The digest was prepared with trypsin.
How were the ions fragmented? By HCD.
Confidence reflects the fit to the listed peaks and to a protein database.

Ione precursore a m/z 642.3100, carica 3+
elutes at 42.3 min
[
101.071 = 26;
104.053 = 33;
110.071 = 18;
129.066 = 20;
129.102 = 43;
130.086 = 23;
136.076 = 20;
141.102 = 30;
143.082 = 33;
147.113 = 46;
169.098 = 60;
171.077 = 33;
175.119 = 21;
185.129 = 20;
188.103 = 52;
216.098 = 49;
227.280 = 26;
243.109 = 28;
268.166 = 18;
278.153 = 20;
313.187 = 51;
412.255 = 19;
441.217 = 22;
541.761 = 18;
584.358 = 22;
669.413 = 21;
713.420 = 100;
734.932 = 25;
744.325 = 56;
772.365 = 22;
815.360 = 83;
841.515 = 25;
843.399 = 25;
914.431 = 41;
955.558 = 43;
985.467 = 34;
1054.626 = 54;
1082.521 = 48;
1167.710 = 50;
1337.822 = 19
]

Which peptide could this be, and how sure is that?
IAQVMNDAPAVASTDYMK
Est. probability: 99%

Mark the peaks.
y1 147.113 | y2 278.153 | y3 441.217 | y6 744.325 | y7 815.360 | y8 914.431 | y9 985.467 | y10 1082.521 | y10(2+) 541.761 | b2 185.129 | b3 313.187 | b4 412.255 | b7 772.365 | b8 843.399 | y1-H2O 129.102 | y1-NH3 130.086 | AP-CO internal 141.102 | AP internal 169.098 | PAV internal 268.166 | immonium Q 101.071 | immonium M 104.053 | immonium Y 136.076

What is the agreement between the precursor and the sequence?
Theory gives m/z 642.3096; the error is then +0.6 ppm.